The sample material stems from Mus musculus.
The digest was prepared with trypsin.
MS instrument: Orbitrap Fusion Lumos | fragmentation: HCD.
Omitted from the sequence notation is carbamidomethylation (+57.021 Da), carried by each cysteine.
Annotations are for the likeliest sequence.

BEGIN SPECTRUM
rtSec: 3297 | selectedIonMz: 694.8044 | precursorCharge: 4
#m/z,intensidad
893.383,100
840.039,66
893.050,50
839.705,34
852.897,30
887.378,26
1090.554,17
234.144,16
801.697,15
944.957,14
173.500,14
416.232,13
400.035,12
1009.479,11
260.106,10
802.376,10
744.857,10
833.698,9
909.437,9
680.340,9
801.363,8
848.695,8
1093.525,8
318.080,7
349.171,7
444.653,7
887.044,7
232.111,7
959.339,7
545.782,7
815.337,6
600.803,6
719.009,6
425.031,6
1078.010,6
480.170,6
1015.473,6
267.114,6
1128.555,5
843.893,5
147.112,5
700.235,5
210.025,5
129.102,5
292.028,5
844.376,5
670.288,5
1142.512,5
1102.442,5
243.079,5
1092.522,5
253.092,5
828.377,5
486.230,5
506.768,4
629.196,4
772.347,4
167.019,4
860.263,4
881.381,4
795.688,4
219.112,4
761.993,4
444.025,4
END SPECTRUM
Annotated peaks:
  147.112 y1 +K
  234.144 y2 +S
  349.171 y3 +D
  486.230 y4 +H
  680.340 y12 2+
  744.857 y13 2+ +E
  802.376 y14 2+ +D
  852.897 y15 2+ +T
  909.437 y16 2+ +I
  944.957 y17 2+ +A
  1009.479 y18 2+ +E
  1078.010 y19 2+ +H
  719.009 y19 3+
  772.347 y20 3+ +C
  801.363 y21 3+ +S
  839.705 y22 3+ +D
  893.050 y23 3+ +C
  260.106 b2 +VC
  444.653 b7 2+
  959.339 b8 +A
  480.170 b8 2+
  887.378 b15 2+
  129.102 y1-H2O
  843.893 y15-H2O 2+
  844.376 y15-NH3 2+
  232.111 a2
  253.092 internal HD
  801.697 y21 3+ isotope
  840.039 y22 3+ isotope
  893.383 y23 3+ isotope
Best match: VCDSCHEAITDEERAPTATFHDSK, secure, 99%
Calculated mass: 2775.1865 Da | Intensity explained: 70% | Bond coverage: 17 of 23 | Observed mass: 2775.188 Da | Residues whose order the peaks leave open: E13-A15, P16-F20